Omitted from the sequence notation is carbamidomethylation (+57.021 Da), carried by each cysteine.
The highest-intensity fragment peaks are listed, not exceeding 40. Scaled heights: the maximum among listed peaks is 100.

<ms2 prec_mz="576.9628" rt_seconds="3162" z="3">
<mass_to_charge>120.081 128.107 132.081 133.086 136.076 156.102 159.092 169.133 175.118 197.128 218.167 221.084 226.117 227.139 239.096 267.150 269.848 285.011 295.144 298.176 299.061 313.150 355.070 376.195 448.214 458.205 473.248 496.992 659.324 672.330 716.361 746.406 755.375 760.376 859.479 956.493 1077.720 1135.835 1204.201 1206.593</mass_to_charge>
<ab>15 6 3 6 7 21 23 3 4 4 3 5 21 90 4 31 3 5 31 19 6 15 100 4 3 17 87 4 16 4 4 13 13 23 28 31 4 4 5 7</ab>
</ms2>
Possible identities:
#1 [Acetyl]-LAAPQSYPVTWPGSGR | firm, 99%
Chemical formula: C79H117N21O23; Bond coverage: 10 of 15; From protein: Protein FAM163A (FAM163A, Q96GL9); Protein positions: 139-154; Measured neutral mass: 1727.867 Da; Order not shown by the fragments: P4-Q5, S6-Y7, P8-V9, G13-G15
Peak labels: y1 = 175.118 | y4 = 376.195 | y5 = 473.248 | y6 = 659.324 | y7 = 760.376 | y9 = 956.493 | y11 = 1206.593 | y13^2+ = 716.361 | b1 = 156.102 | b2 = 227.139 | b3 = 298.176 | b7-H2O = 755.375 | a1 = 128.107 | int(PV-CO) = 169.133 | int(PV) = 197.128 | int(PQ) = 226.117 | int(PQS) = 313.150 | Y immonium = 136.076 | W immonium = 159.092

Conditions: The biological source of the sample is Homo sapiens. Proteins were digested with trypsin. The method of fragmentation was HCD.